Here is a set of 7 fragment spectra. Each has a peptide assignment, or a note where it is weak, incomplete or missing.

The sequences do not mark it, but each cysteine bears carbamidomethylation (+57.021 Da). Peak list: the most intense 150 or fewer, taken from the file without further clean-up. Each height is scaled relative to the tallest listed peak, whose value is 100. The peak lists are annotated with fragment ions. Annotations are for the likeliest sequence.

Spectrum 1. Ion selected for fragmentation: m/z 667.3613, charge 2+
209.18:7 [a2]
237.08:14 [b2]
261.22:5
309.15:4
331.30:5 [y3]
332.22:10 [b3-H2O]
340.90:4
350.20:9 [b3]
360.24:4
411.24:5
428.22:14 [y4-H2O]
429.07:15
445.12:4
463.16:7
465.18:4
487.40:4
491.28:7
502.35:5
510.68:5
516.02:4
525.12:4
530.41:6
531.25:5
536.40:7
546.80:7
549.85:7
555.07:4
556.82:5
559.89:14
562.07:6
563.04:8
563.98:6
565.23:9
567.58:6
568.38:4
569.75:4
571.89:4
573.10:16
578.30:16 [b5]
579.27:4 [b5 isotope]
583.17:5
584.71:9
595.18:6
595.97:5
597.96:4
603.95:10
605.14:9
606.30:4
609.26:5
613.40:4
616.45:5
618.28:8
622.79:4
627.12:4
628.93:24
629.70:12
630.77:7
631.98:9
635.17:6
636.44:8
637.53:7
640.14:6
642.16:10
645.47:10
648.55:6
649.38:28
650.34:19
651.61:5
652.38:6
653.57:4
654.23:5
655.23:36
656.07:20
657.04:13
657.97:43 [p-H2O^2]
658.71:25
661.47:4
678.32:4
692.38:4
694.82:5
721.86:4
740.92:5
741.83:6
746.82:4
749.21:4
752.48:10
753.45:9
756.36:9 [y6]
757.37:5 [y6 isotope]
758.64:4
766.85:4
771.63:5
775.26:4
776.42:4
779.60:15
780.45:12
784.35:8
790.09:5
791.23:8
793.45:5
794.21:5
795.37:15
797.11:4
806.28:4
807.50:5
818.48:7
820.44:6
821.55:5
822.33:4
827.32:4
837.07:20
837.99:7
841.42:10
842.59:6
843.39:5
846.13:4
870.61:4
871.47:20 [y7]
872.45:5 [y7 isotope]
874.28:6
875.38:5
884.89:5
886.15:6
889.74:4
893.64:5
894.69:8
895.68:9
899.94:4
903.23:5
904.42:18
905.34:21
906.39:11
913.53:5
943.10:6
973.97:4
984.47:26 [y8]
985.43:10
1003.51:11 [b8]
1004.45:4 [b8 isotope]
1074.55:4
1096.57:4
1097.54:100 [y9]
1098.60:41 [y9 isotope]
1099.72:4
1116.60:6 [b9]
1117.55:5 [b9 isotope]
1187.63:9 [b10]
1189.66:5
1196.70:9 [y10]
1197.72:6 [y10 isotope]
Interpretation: HVLLDYFDIAK
Conf.: 99%
Precursor error: +0.2 ppm; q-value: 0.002; Cleavage: one end was not made by the enzyme

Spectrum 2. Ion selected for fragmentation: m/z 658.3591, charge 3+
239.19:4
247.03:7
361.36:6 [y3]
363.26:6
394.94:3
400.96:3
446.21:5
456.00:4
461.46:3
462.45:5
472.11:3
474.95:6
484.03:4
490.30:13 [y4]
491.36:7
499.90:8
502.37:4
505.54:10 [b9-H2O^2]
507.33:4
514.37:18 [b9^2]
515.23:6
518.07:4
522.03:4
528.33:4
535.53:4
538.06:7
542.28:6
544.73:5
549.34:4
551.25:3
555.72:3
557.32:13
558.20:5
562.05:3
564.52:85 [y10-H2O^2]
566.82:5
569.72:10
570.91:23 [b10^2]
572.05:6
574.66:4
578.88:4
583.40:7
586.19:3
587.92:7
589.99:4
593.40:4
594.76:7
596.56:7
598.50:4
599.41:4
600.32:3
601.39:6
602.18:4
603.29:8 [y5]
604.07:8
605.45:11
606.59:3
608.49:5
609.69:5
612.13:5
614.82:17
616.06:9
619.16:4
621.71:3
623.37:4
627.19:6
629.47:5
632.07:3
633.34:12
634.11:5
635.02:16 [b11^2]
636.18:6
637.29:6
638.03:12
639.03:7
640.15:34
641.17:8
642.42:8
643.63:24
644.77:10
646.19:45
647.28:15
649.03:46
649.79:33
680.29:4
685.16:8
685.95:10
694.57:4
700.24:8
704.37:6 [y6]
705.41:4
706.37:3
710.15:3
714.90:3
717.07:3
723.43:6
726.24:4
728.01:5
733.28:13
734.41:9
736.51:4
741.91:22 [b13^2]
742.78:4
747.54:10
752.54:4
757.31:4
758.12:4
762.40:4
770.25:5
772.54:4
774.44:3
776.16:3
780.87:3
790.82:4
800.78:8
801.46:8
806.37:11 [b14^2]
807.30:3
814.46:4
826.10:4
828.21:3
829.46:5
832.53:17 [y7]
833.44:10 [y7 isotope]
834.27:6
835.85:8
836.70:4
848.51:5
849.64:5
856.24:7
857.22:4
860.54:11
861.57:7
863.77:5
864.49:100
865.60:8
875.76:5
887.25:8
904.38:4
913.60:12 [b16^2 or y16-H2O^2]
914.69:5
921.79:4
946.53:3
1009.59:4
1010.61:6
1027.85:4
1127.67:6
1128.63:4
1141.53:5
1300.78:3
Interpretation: QENKDLVEAIQTLETLK via the M+1 peak
Conf.: 99%
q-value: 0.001

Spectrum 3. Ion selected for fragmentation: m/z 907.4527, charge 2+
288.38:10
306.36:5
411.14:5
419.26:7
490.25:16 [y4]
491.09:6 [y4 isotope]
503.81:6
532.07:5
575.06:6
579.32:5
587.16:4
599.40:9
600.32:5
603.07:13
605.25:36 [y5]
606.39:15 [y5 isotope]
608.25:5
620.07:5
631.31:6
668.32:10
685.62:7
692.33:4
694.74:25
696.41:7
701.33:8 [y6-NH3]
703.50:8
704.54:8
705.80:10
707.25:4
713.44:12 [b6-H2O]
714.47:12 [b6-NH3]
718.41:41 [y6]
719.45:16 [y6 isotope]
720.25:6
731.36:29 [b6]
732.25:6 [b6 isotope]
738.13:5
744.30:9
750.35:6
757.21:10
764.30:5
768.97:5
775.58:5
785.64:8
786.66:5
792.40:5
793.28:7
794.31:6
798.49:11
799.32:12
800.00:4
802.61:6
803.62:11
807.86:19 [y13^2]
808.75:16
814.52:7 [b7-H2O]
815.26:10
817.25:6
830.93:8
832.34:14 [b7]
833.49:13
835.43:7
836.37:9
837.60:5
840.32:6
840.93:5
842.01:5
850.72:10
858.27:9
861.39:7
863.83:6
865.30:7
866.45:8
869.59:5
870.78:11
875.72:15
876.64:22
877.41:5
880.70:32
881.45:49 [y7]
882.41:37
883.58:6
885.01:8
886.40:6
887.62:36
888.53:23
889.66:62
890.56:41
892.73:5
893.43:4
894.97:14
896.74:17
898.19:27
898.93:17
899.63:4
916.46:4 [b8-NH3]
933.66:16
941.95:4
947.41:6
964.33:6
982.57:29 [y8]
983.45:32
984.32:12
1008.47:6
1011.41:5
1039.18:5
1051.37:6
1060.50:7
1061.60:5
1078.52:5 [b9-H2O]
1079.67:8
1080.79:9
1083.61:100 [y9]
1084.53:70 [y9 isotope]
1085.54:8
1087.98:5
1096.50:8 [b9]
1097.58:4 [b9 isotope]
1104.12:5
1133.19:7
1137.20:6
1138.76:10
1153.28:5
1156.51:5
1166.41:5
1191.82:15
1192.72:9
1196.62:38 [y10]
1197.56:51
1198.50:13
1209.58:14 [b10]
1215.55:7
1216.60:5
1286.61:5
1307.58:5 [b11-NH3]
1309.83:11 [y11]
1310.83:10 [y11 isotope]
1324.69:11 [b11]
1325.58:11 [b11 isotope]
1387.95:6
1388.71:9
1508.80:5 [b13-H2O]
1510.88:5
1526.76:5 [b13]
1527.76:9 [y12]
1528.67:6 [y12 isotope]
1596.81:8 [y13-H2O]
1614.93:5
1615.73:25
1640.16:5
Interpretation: AQSW[+31.9898]LLTTYLDSDLR
Conf.: 90%
Precursor error: +0.8 ppm; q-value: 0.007

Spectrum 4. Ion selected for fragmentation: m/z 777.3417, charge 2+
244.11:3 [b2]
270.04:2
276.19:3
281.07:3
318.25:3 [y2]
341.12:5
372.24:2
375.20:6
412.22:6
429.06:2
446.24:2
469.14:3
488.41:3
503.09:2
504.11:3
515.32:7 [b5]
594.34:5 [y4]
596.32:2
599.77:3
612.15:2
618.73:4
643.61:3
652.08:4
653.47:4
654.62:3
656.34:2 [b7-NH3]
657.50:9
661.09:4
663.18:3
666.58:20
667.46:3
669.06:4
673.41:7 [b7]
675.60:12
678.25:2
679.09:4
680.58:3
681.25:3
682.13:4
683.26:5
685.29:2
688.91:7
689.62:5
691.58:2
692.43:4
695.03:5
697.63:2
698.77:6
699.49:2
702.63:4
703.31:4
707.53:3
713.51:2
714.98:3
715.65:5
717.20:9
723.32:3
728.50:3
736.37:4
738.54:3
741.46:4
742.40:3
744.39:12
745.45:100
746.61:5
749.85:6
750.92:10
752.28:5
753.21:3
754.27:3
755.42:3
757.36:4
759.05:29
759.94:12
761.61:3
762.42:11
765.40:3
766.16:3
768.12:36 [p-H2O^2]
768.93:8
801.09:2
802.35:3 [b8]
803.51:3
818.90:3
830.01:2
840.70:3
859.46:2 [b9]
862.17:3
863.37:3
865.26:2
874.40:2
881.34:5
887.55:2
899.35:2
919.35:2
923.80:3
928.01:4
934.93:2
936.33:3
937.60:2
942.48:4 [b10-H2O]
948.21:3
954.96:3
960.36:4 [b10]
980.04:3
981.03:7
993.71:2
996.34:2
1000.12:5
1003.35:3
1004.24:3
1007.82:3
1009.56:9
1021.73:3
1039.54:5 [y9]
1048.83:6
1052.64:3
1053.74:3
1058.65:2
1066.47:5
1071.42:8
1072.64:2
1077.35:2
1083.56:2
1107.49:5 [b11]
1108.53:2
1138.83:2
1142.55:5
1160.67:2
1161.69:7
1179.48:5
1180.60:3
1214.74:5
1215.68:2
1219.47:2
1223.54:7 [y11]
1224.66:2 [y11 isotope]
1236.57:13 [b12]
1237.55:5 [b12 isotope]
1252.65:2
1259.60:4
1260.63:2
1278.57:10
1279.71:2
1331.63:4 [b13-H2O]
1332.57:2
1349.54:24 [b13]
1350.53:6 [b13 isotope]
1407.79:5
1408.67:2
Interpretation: ENSPSGTEGTFEIW
Conf.: 99%
Precursor error: +0.4 ppm; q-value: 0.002; Cleavage: one end was not made by the enzyme

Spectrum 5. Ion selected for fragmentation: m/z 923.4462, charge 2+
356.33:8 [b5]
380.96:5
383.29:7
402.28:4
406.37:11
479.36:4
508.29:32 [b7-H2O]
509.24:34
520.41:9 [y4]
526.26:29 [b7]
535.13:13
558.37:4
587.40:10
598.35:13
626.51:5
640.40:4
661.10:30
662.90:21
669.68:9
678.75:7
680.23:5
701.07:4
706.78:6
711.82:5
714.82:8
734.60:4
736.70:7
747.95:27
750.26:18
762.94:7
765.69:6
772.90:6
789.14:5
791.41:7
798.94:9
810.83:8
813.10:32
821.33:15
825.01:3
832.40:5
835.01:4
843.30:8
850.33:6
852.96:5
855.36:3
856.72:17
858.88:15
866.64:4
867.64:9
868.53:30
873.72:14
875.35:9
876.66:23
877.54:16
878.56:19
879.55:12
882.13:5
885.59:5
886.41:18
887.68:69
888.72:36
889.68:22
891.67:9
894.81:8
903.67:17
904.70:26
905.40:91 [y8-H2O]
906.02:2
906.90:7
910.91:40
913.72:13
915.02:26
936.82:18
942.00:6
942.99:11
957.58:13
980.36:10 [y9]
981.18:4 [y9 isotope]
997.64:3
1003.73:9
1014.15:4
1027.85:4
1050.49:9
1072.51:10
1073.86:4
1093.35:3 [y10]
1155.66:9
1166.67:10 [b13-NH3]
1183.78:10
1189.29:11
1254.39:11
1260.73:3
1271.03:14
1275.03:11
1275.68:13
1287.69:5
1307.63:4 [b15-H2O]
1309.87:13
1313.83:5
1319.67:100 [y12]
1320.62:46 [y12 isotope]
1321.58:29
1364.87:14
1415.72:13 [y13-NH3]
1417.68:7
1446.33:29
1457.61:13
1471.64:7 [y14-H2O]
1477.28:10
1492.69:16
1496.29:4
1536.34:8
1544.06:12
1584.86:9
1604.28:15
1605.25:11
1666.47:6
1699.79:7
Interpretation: GLGAGGIPEIGM[+15.9949]NAAEESR via the M+1 peak
Conf.: 35%

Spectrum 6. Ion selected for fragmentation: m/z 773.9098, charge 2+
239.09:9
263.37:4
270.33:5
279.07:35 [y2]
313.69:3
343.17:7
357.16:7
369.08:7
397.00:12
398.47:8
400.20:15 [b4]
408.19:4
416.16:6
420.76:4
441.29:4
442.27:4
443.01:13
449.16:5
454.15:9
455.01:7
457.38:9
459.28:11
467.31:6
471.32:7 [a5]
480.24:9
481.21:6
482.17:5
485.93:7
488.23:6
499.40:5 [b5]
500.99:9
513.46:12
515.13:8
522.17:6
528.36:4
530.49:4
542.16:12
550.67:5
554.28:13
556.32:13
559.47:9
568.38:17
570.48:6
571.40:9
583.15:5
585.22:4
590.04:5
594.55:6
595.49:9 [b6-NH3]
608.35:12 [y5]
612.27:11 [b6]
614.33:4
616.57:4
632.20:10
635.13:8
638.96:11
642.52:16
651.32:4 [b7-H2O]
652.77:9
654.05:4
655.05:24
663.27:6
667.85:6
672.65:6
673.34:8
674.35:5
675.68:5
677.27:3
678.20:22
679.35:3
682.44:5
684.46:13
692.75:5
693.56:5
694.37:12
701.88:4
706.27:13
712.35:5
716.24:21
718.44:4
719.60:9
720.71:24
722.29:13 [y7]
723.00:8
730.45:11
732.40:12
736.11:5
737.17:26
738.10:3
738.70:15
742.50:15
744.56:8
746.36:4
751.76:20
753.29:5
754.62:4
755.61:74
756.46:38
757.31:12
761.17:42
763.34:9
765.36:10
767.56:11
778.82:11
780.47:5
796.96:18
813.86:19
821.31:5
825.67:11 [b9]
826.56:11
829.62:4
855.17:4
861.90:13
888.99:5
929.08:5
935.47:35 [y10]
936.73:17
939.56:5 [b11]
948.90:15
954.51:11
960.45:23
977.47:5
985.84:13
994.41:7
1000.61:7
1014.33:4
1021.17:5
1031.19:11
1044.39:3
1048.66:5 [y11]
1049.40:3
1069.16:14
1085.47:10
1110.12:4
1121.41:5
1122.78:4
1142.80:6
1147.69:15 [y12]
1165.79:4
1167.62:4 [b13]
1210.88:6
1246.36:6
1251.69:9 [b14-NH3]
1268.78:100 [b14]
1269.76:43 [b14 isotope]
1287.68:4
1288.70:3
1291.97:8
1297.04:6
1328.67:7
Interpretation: ATNIVIGGVGGDLTPY
Conf.: 55%

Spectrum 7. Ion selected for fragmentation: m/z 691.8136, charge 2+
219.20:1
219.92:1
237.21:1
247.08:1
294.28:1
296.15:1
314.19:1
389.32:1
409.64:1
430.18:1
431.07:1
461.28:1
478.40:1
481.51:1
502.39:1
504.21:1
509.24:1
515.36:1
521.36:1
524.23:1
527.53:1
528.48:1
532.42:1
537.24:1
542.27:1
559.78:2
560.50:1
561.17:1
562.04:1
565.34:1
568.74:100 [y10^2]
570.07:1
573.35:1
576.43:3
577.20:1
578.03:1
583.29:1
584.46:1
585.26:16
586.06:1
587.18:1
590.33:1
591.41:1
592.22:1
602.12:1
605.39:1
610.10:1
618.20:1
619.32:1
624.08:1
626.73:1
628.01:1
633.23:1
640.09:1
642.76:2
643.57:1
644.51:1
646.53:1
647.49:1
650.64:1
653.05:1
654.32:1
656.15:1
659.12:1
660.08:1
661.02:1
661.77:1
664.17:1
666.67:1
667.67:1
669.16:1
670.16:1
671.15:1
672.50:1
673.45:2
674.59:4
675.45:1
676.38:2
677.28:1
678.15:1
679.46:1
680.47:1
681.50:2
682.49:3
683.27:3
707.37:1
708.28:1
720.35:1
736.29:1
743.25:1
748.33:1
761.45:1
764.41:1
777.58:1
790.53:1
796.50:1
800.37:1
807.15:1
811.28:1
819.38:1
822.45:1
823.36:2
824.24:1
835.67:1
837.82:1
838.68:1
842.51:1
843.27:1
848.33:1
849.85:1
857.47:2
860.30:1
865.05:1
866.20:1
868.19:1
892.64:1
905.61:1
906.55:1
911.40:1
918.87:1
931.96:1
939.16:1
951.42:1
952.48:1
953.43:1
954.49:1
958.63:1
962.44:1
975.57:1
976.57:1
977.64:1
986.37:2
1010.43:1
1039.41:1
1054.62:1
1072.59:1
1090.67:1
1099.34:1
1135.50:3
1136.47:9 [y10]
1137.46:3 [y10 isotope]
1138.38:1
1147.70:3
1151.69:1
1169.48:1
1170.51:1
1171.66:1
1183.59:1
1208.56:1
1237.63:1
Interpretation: FVPSEFGN[+0.9840]DVDR
Conf.: 60%

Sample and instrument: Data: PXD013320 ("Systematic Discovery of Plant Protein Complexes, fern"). Source species: Ceratopteris richardii. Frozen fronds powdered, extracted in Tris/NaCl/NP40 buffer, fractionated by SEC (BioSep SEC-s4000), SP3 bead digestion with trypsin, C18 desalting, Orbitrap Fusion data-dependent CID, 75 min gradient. The digestion used trypsin. MS used: Orbitrap Fusion. Fragment m/z values are accurate only to about 0.5.